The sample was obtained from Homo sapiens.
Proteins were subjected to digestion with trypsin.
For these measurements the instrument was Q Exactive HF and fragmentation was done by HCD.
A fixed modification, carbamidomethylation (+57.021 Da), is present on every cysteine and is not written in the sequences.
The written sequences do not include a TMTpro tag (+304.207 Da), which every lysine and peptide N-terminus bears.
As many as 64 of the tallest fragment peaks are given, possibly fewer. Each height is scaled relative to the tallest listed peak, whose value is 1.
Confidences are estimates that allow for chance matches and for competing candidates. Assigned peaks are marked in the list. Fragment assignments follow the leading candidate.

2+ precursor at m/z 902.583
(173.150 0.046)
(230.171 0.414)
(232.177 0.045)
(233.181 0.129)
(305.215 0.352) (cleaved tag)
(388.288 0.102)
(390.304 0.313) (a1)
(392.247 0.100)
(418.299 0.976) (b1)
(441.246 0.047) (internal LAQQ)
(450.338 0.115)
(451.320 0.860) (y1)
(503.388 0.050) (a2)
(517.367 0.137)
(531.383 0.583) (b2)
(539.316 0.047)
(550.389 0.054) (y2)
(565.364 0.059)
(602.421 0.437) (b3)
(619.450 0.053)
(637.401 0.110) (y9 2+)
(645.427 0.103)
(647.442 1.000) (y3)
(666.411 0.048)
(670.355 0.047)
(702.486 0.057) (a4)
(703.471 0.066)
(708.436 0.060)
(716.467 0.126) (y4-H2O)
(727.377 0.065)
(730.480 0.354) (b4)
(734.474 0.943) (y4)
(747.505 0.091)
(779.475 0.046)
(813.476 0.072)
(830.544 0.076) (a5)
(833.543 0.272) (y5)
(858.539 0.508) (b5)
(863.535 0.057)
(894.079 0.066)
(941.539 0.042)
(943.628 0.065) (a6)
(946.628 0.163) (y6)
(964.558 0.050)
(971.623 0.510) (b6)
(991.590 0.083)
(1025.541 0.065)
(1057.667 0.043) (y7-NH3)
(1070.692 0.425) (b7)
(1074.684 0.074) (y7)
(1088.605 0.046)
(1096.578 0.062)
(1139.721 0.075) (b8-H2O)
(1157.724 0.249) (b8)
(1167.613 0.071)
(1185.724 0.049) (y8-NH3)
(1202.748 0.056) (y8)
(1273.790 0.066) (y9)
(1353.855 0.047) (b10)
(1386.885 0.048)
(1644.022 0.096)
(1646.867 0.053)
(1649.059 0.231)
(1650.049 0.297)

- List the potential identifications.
  LLAQQLVSPVK 99%

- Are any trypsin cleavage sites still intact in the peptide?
  Count: 0.

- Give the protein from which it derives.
  Malonyl-CoA-acyl carrier protein transacylase, mitochondrial (MCAT, Q8IVS2), residues 315 to 325.

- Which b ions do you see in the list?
  b1, b2, b3, b4, b5, b6, b7, b8 and b10.